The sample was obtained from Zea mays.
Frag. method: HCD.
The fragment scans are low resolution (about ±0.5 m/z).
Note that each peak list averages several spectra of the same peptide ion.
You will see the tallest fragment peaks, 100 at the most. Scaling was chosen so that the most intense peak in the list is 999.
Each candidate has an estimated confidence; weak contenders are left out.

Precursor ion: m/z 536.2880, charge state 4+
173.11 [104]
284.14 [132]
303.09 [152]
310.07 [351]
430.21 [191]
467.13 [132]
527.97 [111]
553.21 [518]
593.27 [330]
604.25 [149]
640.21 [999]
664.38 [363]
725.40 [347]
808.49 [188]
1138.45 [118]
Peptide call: THAVLAAVNKPASELSSYQR
Confidence: 0.90
Modifications: none
Elemental formula: C93H152N28O30
Theoretical neutral mass: 2141.1229 Da
Explained intensity: 69%
Cleavages seen: 6 of 19
Stretches of unproven order: T1-A3, V4-A6, V8-L15, S17-Y18, Q19-R20
Ions assigned: 303.09 [y2], 310.07 [b3], 430.21 [b9-H2O^2+], 553.21 [y4], 593.27 [b6], 640.21 [y5], 664.38 [b7]